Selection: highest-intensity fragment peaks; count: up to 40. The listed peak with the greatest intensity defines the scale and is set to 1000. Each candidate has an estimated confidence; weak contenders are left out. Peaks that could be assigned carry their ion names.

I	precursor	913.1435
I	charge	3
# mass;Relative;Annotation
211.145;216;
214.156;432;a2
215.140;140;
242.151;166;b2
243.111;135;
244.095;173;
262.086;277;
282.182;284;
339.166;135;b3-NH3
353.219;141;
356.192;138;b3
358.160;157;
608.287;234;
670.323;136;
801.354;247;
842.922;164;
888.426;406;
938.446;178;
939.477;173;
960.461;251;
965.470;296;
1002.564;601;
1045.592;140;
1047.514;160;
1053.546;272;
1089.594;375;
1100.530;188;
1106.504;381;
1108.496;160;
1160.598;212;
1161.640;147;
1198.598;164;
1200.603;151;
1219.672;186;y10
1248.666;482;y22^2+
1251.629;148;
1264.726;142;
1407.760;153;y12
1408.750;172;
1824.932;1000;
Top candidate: QINQFDLSGN(+0.98)VITSPEHLPTLWVK
Confidence: unlikely
Other possibilities: QINQFDLSGNVITSPEHLPTLWVK picked at isotope +1 (unlikely); QINQ(+0.98)FDLSGNVITSPEHLPTLWVK (unlikely)

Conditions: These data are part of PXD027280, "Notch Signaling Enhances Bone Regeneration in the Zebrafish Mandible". Sample species: Danio rerio. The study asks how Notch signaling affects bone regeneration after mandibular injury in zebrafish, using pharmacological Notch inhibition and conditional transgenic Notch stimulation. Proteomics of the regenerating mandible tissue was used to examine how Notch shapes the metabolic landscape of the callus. Recorded for this sample: material: regenerating mandible tissue. Proteins were subjected to digestion with trypsin. Instrument for these spectra: Q Exactive HF. Fragments with a clear isotope pattern were recalculated as singly charged ions.